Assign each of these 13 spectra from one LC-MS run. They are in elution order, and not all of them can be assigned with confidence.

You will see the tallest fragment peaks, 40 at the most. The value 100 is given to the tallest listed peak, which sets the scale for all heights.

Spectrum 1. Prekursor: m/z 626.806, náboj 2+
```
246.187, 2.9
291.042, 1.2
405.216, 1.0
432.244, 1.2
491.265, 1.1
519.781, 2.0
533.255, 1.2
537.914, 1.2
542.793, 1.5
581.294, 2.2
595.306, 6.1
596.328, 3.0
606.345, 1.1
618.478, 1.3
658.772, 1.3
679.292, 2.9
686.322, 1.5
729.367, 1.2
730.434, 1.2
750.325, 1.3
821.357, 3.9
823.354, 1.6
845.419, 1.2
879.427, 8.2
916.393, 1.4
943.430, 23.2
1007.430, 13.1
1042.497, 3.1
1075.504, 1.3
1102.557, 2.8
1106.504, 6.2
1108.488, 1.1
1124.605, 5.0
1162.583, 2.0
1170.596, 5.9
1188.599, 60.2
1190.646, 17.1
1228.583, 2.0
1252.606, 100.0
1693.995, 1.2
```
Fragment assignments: 432.244: y4, 679.292: b5, 750.325: b6, 821.357: b7, 1007.430: b9, 1106.504: b10, 943.430: b9-64, 1042.497: b10-64, 1252.606: p
Call: RM(+15.99)M(+15.99)EVAAADVK
Est. probability: 0.90
Modifications: oxidation on M2 and oxidation on M3
Elemental formula: C50H89N15O18S2
Intensity explained: 52%
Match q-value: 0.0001
Taxon: Homo sapiens
Order taken from the database: R1-V5, A8-D9

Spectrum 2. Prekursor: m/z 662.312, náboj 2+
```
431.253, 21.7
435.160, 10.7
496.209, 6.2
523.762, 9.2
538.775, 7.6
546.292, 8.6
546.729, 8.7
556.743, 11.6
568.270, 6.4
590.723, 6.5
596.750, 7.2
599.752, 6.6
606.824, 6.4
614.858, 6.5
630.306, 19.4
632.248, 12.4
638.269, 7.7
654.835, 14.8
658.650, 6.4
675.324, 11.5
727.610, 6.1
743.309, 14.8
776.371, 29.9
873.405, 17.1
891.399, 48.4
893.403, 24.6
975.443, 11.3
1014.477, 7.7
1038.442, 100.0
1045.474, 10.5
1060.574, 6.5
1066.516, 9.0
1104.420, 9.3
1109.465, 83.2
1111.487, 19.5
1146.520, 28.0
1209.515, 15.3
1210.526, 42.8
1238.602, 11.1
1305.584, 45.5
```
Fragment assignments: 431.253: y4, 546.292: y5, 675.324: y6, 776.371: y7, 891.399: y8, 1038.442: y9, 1109.465: y10, 1210.526: y11, 873.405: y8-18, 1045.474: y10-64, 546.729: y10-17^2, 1146.520: y11-64, 596.750: y11-18^2, 630.306: p-64^2
Call: ITAM(+15.99)DTEDQGVK
Est. probability: 0.99
Modifications: oxidation on M4
Elemental formula: C53H90N14O23S
Intensity explained: 59%
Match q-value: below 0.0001
Taxon: Homo sapiens
Order taken from the database: Q9-K12

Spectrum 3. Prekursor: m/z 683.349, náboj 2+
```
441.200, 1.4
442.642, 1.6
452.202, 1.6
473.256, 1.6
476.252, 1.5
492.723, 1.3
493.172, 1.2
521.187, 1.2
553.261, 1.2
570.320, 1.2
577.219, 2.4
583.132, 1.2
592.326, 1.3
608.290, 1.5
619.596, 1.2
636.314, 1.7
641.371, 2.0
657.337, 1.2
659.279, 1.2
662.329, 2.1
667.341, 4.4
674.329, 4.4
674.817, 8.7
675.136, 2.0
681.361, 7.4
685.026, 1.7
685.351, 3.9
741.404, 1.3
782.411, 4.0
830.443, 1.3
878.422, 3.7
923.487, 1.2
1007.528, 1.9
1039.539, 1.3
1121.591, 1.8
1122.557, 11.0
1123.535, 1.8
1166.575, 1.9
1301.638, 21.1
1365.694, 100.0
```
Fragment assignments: 681.361: y7, 1121.591: y11, 685.351: b6, 782.411: b7, 1007.528: b10, 1122.557: b11, 667.341: b6-18, 553.261: b11-17^2
Call: (+42.01)-TTPNKTPPGADPK
Est. probability: 0.90
Modifications: acetylation on the N-terminus
Elemental formula: C59H96N16O21
Intensity explained: 17%
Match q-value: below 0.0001
Taxon: Homo sapiens
Order taken from the database: T1-T2, P3-T6, P8-A10, P12-K13

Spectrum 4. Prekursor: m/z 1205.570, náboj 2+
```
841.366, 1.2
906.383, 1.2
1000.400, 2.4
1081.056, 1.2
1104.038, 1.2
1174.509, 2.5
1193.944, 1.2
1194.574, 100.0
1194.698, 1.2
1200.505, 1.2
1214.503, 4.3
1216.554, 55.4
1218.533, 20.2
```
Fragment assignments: 1194.574: y9, 1216.554: b10
Call: EMEGELEVIWESTFRENRR
Est. probability: 0.60
Alternatives: another sequence or form, 0.40

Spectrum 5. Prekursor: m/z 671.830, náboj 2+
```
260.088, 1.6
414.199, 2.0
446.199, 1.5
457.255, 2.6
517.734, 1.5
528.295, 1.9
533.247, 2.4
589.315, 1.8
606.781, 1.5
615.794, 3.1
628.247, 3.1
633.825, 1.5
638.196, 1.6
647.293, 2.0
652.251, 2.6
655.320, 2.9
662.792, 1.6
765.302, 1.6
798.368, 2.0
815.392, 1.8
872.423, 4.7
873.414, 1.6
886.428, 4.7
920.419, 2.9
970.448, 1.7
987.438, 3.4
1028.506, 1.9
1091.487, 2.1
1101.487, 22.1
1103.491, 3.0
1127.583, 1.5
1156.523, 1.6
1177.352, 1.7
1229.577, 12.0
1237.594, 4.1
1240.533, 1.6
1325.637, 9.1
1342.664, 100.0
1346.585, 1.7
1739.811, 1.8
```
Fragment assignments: 872.423: y7, 987.438: y8, 1101.487: y9, 1229.577: y10, 815.392: b7, 886.428: b8, 606.781: y10-17^2, 798.368: b7-17, 1342.664: p
Call: LKNDNTEAFYK
Est. probability: 0.99
Modifications: none
Elemental formula: C60H91N15O20
Intensity explained: 68%
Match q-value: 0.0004
Taxon: Homo sapiens
Order taken from the database: N5-E7, F9-K11

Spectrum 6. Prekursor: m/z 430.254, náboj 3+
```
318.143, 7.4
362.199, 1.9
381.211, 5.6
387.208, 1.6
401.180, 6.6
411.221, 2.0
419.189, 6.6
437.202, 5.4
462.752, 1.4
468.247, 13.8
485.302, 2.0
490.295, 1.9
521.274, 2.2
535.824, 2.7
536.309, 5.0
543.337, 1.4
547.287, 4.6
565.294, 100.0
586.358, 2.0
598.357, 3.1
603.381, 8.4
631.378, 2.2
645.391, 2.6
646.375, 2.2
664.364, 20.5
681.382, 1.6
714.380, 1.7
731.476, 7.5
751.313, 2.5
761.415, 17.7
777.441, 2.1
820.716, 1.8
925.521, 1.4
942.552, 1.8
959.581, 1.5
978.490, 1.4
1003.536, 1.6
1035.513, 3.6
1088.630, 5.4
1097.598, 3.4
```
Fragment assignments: 362.199: y3, 490.295: y4, 603.381: y5, 731.476: y6, 959.581: y8, 1088.630: y9, 586.358: y5-17, 942.552: y8-17, 536.309: y9-17^2
Call: SLEDLKLKNTK
Est. probability: 0.90
Modifications: none
Elemental formula: C56H101N15O19
Intensity explained: 13%
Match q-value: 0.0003
Taxon: Homo sapiens
Order taken from the database: S1-L2, D4-L5, N9-K11
Likely co-fragmented peptide: VPVPGYTK/2 at m/z 430.75, with 411.221: y3, 565.294: y5, 664.364: y6, 714.380: b7, 761.415: y7

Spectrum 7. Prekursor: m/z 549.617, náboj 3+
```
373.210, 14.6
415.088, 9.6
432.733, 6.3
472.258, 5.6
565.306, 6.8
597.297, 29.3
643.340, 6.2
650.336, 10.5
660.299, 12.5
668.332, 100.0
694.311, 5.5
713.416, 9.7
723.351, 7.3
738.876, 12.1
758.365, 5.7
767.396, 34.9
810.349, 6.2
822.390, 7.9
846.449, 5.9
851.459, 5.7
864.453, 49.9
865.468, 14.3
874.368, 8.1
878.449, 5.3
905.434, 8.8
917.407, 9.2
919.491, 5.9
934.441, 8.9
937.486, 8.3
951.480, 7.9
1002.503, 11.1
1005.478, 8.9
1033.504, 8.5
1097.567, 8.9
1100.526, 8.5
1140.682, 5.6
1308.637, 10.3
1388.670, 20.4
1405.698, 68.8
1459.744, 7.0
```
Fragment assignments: 373.210: y3, 713.416: y6, 1308.637: y11, 1405.698: y12, 738.876: y13^2, 934.441: b9, 919.491: y8-18, 1388.670: y12-17, 1459.744: y13-17, 917.407: b9-17
Call: GLAPNQESHLQVPEK
Est. probability: 0.90
Modifications: none
Elemental formula: C71H115N21O24
Intensity explained: 28%
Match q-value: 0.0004
Taxon: Homo sapiens
Order taken from the database: G1-L2, N5-H9, L10-V12, P13-K15

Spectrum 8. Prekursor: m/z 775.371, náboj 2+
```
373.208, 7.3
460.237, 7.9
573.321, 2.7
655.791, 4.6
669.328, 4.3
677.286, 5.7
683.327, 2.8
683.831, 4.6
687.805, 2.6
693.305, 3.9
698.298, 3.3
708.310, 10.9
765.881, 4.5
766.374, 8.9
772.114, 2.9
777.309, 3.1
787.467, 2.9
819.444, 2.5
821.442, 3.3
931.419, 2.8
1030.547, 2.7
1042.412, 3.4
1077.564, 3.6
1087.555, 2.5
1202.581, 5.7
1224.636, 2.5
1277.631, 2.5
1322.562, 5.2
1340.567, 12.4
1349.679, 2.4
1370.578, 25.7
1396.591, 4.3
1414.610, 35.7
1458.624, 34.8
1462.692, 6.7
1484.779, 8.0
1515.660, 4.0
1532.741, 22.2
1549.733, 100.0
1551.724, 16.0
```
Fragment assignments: 373.208: y3, 460.237: y4, 573.321: y5, 1030.547: y9, 1087.555: y10, 1202.581: y11, 683.327: y12^2, 1462.692: y13, 1549.733: p, 683.831: y12^2 13C
Call: SPYDGNETLLSPEK
Est. probability: 0.90
Modifications: none
Elemental formula: C67H104N16O26
Intensity explained: 36%
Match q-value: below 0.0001
Taxon: Homo sapiens
Order taken from the database: N6-L9, P12-K14

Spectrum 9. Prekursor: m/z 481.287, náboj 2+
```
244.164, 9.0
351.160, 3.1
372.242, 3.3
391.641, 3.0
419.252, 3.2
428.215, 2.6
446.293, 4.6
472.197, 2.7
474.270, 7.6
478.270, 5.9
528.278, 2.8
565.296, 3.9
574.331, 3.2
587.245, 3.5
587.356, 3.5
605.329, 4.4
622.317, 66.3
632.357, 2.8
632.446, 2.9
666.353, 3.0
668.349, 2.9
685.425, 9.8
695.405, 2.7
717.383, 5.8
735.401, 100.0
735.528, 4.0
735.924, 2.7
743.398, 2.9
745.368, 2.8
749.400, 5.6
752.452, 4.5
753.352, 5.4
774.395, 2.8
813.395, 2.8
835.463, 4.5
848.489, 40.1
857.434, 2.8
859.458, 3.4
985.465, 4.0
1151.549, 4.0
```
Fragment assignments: 244.164: y2, 478.270: y4, 565.296: y5, 622.317: y6, 735.401: y7, 848.489: y8, 717.383: y7-18
Call: ILIGSSFPK
Est. probability: 0.99
Modifications: none
Elemental formula: C46H76N10O12
Intensity explained: 65%
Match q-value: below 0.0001
Taxon: Homo sapiens
Order taken from the database: S6-F7, P8-K9

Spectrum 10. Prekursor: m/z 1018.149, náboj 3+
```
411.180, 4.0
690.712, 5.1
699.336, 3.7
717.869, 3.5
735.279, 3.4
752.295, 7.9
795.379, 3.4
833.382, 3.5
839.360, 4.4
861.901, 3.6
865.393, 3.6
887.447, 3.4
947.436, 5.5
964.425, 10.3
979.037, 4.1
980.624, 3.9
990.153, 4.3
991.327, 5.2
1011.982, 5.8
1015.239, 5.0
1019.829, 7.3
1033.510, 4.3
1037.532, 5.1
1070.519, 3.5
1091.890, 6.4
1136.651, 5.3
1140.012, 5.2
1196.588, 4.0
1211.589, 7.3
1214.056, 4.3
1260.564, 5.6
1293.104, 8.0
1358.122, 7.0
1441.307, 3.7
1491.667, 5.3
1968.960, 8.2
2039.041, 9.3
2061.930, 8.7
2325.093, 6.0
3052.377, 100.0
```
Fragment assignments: 1491.667: y12, 964.425: y17^2, 2325.093: y22, 1211.589: y23^2, 887.447: b19^2, 1358.122: b27^2, 1037.532: b11-17
Call: KM(+15.99)GQAVPAPTGAPPGGQPDYSAAWAEYYR
Est. probability: 0.60
Alternatives: another sequence or form, 0.40

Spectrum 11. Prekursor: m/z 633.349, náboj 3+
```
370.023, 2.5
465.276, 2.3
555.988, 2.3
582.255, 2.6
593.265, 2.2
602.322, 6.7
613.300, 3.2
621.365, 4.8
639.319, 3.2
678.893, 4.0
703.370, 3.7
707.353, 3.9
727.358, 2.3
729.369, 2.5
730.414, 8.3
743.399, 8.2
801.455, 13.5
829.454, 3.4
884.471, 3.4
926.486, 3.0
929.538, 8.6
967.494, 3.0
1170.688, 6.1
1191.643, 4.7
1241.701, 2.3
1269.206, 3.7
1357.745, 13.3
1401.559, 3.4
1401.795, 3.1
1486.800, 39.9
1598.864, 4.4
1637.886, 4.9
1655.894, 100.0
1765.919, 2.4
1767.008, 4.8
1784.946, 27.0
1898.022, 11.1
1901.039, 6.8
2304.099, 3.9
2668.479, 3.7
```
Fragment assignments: 602.322: y5, 730.414: y6, 801.455: y7, 929.538: y8, 465.276: y8^2, 1170.688: y10, 621.365: y11^2, 743.399: y13^2, 1598.864: y14, 1655.894: y15, 1784.946: y16, 1637.886: y15-18, 1898.022: p
Call: LEGLEDALQKAKQDLAR
Est. probability: 0.99
Modifications: none
Elemental formula: C81H140N24O28
Intensity explained: 60%
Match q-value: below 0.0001
Order taken from the database: E5-D6, L8-Q9, Q13-R17

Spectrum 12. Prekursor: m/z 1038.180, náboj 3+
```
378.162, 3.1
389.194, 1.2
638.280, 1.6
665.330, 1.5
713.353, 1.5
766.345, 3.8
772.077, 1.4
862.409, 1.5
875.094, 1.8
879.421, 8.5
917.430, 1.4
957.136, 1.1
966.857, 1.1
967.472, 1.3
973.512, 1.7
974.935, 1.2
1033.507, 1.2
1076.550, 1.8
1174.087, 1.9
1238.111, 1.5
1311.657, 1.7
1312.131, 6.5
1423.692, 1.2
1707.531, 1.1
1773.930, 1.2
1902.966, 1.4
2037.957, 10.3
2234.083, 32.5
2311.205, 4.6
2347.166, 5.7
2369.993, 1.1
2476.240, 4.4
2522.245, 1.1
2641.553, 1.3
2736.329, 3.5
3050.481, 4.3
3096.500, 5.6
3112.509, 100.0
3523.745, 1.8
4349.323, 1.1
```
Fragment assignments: 1423.692: y11, 2037.957: y17, 2234.083: y19, 2347.166: y20, 1174.087: y20^2, 1238.111: y21^2, 1311.657: y22^2, 378.162: b3, 638.280: b5, 766.345: b6, 879.421: b7, 862.409: b7-17, 3112.509: p
Call: VDYIM(+15.99)QLPVPM(+15.99)DAALNKEELLEYEEK
Est. probability: 0.90
Modifications: oxidation on M5 and oxidation on M11
Elemental formula: C138H218N30O47S2
Intensity explained: 75%
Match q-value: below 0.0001
Taxon: Homo sapiens
Order taken from the database: V1-Y3, P8-V9, P10-L15, N16-K26

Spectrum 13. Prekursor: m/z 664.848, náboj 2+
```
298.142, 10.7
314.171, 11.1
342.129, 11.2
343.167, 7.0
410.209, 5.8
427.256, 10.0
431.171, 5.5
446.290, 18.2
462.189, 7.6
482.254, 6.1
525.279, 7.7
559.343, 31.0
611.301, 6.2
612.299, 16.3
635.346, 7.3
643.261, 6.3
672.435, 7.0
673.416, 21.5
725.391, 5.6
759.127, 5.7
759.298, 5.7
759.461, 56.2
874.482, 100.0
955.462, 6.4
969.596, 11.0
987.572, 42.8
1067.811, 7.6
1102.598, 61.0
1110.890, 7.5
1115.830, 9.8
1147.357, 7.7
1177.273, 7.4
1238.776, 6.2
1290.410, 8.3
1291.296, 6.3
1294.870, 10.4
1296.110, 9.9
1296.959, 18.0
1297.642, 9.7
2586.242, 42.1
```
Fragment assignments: 672.435: y6, 759.461: y7, 987.572: y9, 342.129: b3
Call: EDPPMSLRTVAL
Est. probability: 0.90
Modifications: none
Elemental formula: C57H97N15O19S
Intensity explained: 18%
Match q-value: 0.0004
Taxon: Homo sapiens
Order taken from the database: E1-P3, P4-M5, L7-L12

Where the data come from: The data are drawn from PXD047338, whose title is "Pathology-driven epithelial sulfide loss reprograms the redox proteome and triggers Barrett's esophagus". The material is from Homo sapiens. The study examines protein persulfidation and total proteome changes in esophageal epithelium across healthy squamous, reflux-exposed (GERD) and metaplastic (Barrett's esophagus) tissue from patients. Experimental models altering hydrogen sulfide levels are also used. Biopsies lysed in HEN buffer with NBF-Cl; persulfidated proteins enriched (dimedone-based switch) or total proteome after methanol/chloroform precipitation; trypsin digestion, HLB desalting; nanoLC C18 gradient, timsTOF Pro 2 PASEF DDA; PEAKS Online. Recorded for this sample: material: esophageal biopsy. Peptides were generated by digestion with trypsin. Which instrument? timsTOF Pro 2.